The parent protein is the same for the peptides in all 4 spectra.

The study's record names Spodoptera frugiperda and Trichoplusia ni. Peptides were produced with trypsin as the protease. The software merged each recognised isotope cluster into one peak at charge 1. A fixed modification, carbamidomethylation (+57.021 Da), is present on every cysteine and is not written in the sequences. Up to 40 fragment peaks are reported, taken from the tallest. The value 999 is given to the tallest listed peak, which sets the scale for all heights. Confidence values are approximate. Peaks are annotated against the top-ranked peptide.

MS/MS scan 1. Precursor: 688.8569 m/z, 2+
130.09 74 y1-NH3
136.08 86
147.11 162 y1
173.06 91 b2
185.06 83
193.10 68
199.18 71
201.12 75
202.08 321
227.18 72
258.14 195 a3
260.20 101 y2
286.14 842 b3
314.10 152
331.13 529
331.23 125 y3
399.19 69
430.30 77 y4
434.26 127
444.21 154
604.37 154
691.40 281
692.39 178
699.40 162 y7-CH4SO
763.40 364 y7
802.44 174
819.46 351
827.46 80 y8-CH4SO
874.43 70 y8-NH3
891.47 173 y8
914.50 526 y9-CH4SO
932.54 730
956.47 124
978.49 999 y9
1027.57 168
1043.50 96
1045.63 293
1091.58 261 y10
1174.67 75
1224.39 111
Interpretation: DGLLSQAM[Oxidation]DVAIK
P(correct): 99%
Alternative assignments: n/a

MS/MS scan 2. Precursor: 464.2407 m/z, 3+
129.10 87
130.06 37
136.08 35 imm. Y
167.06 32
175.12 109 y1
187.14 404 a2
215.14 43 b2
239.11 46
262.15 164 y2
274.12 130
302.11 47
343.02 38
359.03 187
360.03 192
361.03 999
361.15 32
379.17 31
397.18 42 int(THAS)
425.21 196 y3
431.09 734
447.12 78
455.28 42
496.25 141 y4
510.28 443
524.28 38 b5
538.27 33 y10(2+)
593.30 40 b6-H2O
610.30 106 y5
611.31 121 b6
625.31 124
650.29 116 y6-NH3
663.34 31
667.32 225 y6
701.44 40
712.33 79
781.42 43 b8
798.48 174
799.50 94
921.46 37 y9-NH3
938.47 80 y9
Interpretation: TITHASIGNAYSR
P(correct): 99%
Alternative assignments: n/a

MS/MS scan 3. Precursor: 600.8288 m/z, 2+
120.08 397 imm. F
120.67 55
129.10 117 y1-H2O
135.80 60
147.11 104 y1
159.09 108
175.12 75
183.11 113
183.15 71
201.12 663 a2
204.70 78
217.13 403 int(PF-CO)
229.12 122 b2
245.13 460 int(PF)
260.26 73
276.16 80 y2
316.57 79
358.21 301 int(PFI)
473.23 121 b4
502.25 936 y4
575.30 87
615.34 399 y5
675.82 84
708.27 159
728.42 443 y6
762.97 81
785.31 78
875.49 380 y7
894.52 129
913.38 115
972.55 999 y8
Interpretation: EVPFIIPEEK
P(correct): 99%
Alternative assignments: n/a

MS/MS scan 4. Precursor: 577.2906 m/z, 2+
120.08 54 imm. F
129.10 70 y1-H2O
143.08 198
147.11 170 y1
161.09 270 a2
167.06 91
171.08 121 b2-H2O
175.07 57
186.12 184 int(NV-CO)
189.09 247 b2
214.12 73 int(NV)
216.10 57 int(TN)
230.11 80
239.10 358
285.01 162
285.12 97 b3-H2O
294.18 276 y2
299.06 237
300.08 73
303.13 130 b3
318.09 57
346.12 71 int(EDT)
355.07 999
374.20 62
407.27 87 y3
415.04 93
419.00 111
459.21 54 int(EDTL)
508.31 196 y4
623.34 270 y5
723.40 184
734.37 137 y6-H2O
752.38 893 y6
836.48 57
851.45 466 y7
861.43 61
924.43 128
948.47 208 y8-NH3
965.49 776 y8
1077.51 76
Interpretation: STNVEDTLFK
P(correct): 99%
Alternative assignments: n/a

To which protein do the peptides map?
Leucine-rich PPR motif-containing protein, mitochondrial (LOC113497831, A0A7E5VYJ3, Trichoplusia ni).

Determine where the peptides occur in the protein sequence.
STNVEDTLFK (340-349), EVPFIIPEEK (1001-1010), DGLLSQAMDVAIK (1048-1060), TITHASIGNAYSR (1242-1254).

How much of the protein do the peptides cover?
The covered part amounts to 46 of 1308 residues (4%).